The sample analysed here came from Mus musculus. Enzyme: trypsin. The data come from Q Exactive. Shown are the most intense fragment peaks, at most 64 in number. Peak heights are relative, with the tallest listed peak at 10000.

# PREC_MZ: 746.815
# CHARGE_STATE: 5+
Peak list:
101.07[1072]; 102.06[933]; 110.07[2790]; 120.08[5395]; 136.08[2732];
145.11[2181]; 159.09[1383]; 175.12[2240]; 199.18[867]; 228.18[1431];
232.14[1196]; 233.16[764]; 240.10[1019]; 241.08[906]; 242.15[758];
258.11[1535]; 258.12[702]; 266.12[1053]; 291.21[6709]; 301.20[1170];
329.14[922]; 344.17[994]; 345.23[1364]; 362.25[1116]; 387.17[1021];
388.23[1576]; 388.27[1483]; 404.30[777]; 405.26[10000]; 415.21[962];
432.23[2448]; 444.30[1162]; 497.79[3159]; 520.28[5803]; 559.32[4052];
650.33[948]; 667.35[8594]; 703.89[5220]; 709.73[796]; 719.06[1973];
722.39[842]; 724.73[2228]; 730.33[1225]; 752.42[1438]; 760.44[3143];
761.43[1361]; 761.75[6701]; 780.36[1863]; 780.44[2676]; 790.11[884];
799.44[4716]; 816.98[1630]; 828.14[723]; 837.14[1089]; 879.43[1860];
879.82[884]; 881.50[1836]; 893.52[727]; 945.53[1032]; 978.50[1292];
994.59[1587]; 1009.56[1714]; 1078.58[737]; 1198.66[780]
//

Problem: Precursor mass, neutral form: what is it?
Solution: 3729.039 Da = 5 × (m/z − 1.00728).

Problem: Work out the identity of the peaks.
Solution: y2 = 405.26, y4 = 667.35, y1 = 291.21, b17^3+ = 761.75, y3 = 520.28, imm. F = 120.08, b10^2+ = 703.89, b18^3+ = 799.44, b4 = 559.32, b6^2+ = 497.79, b11^2+ = 760.44, imm. H = 110.07, imm. Y = 136.08, y5 = 780.44, tag ion = 145.11, b16^3+ = 719.06, b13^2+ = 881.50, b15^2+ = 1009.56, b12^2+ = 816.98, b6 = 994.59, y2-NH3 = 388.23, int(EQ) = 258.11, b2 = 345.23, b1 = 232.14, b3 = 444.30, b19^3+ = 837.14, imm. Q = 101.07, int(QH) = 266.12, b14^2+ = 945.53, int(EQ-H2O) = 240.10, y4-NH3 = 650.33, imm. E = 102.06, int(QEA) = 329.14, b20^3+ = 879.82, b5 = 722.39, b18^2+ = 1198.66, int(QL) = 242.15, y6 = 893.52

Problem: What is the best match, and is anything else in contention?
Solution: [+144.1021]-SIVDYK[+144.1021]PSLDLLEQQHQLIQEALIFDNK[+144.1021]
Estimated confidence: 0.99

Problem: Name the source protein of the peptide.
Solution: Alpha-actinin-4 (Actn4, P57780), residues 697 to 724.

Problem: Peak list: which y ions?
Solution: y1, y2, y3, y4, y5 and y6.